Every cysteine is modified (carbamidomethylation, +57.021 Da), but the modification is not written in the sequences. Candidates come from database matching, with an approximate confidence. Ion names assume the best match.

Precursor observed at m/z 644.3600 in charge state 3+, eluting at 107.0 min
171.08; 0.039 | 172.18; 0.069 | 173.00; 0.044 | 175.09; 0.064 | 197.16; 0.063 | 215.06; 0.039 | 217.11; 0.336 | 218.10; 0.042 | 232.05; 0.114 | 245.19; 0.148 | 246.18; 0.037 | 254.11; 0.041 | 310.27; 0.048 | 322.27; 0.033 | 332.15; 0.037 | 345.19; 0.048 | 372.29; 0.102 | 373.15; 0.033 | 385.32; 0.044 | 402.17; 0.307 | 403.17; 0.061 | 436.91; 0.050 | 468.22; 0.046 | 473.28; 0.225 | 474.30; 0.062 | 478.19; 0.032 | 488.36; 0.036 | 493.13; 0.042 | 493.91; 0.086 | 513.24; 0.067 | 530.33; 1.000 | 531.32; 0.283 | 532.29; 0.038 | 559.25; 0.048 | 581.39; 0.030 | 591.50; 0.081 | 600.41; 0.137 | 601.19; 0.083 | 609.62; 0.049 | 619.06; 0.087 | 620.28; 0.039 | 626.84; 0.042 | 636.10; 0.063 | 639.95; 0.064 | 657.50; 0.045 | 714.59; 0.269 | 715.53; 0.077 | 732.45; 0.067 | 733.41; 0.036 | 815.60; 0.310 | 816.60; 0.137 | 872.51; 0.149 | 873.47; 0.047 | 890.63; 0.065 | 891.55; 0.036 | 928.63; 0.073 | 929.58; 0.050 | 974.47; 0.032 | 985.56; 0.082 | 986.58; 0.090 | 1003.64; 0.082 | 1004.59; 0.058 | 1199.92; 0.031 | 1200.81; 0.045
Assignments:
175.09 → y1
232.05 → y2
345.19 → y3
402.17 → y4
473.28 → y5
530.33 → y6
322.27 → y7++
714.59 → y8
815.60 → y9
928.63 → y10
245.19 → b2
332.15 → b3
732.45 → b7
890.63 → b9
1003.64 → b10
609.62 → b12++
385.32 → y4-NH3
872.51 → b9-H2O
985.56 → b10-H2O
217.11 → a2
591.50 → y13-H2O++ or a6
600.41 → y13++ or b12-H2O++
403.17 → y4 iso1
474.30 → y5 iso1
531.32 → y6 iso1
715.53 → y8 iso1
733.41 → b7 iso1
816.60 → y9 iso1
873.47 → b9-H2O iso1
891.55 → b9 iso1
929.58 → y10 iso1
1004.59 → b10 iso1
Candidates, best first:
1. MLSSAEIGTLITALGAGIGR - confident
Modified residues: none; Elemental formula: C83H147N23O27S; Monoisotopic mass: 1930.0557 Da; Precursor error: +1.3 ppm; Backbone bonds with an ion: 14 of 19; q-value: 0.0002; Protein's organism: Methylorubrum extorquens

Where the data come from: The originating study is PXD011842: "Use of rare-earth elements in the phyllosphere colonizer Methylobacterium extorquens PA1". Source organism: Methylorubrum extorquens PA1. Sample details: strain: PA1; material: bacterial cells. The enzyme used for digestion was trypsin. Note that the data were acquired on Orbitrap Fusion with HCD fragmentation. The fragment scans are low resolution (about ±0.5 m/z).